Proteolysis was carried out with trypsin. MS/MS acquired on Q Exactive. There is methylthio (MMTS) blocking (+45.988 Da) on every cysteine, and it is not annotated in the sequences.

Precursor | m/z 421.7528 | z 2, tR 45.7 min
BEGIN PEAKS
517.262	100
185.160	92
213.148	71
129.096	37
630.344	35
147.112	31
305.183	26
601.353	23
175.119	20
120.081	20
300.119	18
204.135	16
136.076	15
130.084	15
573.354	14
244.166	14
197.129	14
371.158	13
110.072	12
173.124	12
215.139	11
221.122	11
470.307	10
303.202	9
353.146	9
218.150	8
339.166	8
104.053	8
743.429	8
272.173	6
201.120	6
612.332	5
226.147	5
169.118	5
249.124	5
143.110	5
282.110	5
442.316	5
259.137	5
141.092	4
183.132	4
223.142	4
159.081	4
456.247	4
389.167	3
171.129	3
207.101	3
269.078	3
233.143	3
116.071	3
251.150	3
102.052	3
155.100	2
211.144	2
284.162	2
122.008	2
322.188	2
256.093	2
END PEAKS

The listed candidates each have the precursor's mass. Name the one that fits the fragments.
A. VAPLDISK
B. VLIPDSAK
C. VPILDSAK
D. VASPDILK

Candidate B. The counts of b and y ions that match are 2 for A, 7 for B, 5 for C and 2 for D.

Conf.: firm, 99%
Peak labels: 130.08 y1-NH3, 147.11 y1, 201.12 y2-NH3, 218.15 y2, 259.14 y5^2+, 282.11 int PDS-H2O, 300.12 int PDS, 305.18 y3, 371.16 int PDSA, 517.26 y5, 612.33 y6-H2O, 630.34 y6, 743.43 y7